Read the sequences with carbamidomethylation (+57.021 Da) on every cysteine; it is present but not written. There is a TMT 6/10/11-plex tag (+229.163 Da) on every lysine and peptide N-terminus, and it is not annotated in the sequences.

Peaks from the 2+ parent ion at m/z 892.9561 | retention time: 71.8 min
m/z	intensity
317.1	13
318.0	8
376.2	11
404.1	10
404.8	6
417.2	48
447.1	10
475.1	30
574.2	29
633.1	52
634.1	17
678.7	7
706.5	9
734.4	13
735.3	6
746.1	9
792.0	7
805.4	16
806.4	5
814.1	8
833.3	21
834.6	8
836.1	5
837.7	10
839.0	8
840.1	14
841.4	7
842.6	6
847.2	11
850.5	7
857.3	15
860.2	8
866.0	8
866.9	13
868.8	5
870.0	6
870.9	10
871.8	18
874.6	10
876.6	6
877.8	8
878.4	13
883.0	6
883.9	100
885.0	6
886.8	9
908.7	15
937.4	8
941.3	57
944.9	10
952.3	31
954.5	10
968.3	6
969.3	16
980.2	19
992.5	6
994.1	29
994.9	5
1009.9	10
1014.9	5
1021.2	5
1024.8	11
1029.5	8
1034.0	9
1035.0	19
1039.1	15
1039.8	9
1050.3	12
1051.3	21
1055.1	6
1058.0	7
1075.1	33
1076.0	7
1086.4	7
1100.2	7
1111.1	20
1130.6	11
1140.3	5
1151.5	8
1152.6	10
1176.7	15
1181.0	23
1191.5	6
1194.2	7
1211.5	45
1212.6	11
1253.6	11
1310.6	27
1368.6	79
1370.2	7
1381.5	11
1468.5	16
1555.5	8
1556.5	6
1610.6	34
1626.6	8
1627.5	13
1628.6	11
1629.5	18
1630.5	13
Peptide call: SSAVCAFSLTDIER (99%)
PTMs: only the fixed ones
Mass error: -0.1 ppm
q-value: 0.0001
Measured neutral mass: 1783.898 Da
Order not shown by the fragments: I12-E13
Explained peaks: {"prec-H2O^2": 883.9, "b11": 1368.6, "y5": 633.1, "y3": 417.2, "y10": 1211.5, "b13": 1610.6, "b7": 952.3, "b3": 475.1, "b4": 574.2, "y11": 1310.6, "y7": 833.3, "y9": 1051.3, "y8": 980.2, "y5+i": 634.1, "b6": 805.4, "y13": 1468.5, "b5": 734.4, "b1": 317.1, "b10": 1253.6, "y10+i": 1212.6, "a2": 376.2, "y12": 1381.5, "b2": 404.1, "a3": 447.1, "b9": 1152.6, "y6": 746.1, "b5+i": 735.3, "b6+i": 806.4}

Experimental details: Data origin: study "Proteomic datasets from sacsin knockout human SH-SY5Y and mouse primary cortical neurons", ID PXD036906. Organism(s): Mus musculus. The peptides come from proteins digested with trypsin. The peptide ions were fragmented by CID. Expect fragment mass errors of up to 0.5 m/z.